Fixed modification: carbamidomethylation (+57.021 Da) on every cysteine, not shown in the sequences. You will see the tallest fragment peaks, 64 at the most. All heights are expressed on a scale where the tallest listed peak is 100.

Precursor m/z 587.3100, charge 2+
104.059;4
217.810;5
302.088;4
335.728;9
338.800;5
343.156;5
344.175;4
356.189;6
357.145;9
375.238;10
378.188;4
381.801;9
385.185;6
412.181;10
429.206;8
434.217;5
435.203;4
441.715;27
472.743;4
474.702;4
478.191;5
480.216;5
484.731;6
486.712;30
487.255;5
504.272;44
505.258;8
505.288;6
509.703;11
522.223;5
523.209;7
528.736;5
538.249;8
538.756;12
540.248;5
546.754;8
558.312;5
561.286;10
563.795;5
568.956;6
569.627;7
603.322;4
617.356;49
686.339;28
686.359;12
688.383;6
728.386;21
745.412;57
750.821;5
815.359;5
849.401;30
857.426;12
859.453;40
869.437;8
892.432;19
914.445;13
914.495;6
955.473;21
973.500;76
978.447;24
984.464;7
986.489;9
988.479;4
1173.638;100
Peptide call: SLNNQIESLR - confident
Mods: none
From protein: Collagen alpha-1(II) chain (COL2A1, P02459)
Organism: Bos taurus
Precursor neutral mass: 1172.605 Da
Peak assignments: 375.238 is y3 | 504.272 is y4 | 617.356 is y5 | 745.412 is y6 | 859.453 is y7 | 973.500 is y8 | 487.255 is y8²⁺ | 429.206 is b4 | 728.386 is y6-NH3 | 955.473 is y8-H2O | 412.181 is b4-NH3 | 540.248 is b5-NH3 | 356.189 is internal NQI

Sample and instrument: The specimen is from Bos taurus. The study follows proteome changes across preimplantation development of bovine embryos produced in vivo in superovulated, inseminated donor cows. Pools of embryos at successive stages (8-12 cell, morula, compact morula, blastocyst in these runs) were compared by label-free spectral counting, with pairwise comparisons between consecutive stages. The protease here was trypsin. MS instrument: timsTOF Pro.